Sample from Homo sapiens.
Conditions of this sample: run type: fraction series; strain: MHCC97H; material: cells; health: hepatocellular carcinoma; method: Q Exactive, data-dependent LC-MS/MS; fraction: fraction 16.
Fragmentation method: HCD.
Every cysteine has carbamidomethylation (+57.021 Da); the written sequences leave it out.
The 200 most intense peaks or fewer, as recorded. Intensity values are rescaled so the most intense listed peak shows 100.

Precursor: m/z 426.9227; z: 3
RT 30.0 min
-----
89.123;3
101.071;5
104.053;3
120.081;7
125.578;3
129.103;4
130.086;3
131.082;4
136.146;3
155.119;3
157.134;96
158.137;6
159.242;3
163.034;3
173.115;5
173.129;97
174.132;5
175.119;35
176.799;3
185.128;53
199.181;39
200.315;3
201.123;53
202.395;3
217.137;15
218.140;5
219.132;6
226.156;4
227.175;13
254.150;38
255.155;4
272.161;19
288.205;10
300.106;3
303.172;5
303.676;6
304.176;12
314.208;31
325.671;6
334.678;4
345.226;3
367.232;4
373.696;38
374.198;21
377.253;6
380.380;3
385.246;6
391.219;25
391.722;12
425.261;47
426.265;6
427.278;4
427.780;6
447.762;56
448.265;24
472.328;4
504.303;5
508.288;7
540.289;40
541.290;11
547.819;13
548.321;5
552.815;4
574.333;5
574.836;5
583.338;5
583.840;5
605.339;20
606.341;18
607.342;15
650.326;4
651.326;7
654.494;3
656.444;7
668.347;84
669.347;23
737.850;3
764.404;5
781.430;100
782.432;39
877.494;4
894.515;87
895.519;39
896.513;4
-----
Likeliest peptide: LASILLQDHIR [very strong, 99%]
Modified residues: none
Intensity explained: 81%
Bonds covered: 10 of 10
Protein match: Atlastin-3 (ATL3, Q6DD88)
Residues: 46-56
Taxon: Homo sapiens
Measured neutral mass: 1277.746 Da
Stretches of unproven order: none
Ions assigned:
| m/z | ion |
|---|---|
| 101.071 | immonium Q |
| 157.134 | a(2) |
| 158.137 | a(2) 13C |
| 173.129 | SI-CO internal |
| 174.132 | SI-CO internal 13C |
| 175.119 | y(1) |
| 185.128 | b(2) |
| 199.181 | IL-CO internal |
| 201.123 | SI internal |
| 227.175 | IL internal |
| 254.150 | b(3)-H2O |
| 255.155 | b(3)-H2O 13C |
| 272.161 | b(3) |
| 288.205 | y(2) |
| 314.208 | SIL internal |
| 325.671 | y(5)-H2O²⁺ |
| 334.678 | y(5)²⁺ |
| 367.232 | b(4)-H2O |
| 385.246 | b(4) |
| 391.219 | y(6)²⁺ |
| 391.722 | y(6)²⁺ 13C |
| 425.261 | y(3) |
| 426.265 | y(3) 13C |
| 447.762 | y(7)²⁺ |
| 448.265 | y(7)²⁺ 13C |
| 504.303 | y(8)²⁺ |
| 540.289 | y(4) |
| 541.290 | y(4) 13C |
| 547.819 | y(9)²⁺ |
| 548.321 | y(9)²⁺ 13C |
| 574.333 | y(10)-H2O²⁺ |
| 574.836 | y(10)-H2O²⁺ 13C |
| 583.338 | y(10)²⁺ |
| 583.840 | y(10)²⁺ 13C |
| 651.326 | y(5)-NH3 |
| 668.347 | y(5) |
| 669.347 | y(5) 13C |
| 764.404 | y(6)-NH3 |
| 781.430 | y(6) |
| 782.432 | y(6) 13C |
| 877.494 | y(7)-NH3 |
| 894.515 | y(7) |
| 895.519 | y(7) 13C |